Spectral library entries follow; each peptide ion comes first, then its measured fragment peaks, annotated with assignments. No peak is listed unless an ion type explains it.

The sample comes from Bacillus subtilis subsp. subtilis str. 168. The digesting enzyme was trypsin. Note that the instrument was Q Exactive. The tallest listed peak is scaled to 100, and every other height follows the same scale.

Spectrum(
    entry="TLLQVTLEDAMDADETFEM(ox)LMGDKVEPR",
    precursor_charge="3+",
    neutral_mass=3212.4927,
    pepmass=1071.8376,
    ions={101.071: (9, "Q immonium"), 120.081: (8, "F immonium"), 175.119: (13, "y1"), 183.113: (5, "internal VT-H2O"), 187.144: (79, "a2"), 200.140: (9, "internal QV-CO"), 201.123: (4, "internal VT"), 215.139: (100, "b2"), 228.135: (10, "internal QV"), 242.150: (50, "internal LQ"), 272.172: (81, "y2"), 310.212: (5, "b3-H2O"), 328.222: (29, "b3"), 341.218: (5, "internal LQV"), 355.233: (6, "internal LLQ"), 401.216: (19, "y3"), 438.271: (4, "b4-H2O"), 442.266: (5, "internal LQVT"), 456.282: (22, "b4"), 500.290: (6, "y4"), 537.341: (6, "b5-H2O"), 555.351: (14, "b5"), 628.379: (21, "y5"), 638.386: (4, "b6-H2O"), 800.428: (20, "y7"), 931.463: (16, "y8"), 1044.554: (7, "y9"), 1065.462: (5, "y18++"), 1883.840: (10, "y16"), 1998.876: (5, "y17"), 2200.934: (14, "y19"), 2251.973: (5, "y20-CH4SO"), 2315.976: (15, "y20"), 2445.032: (16, "y21"), 2558.100: (16, "y22"), 2659.170: (27, "y23")}
)
Reliability: fairly high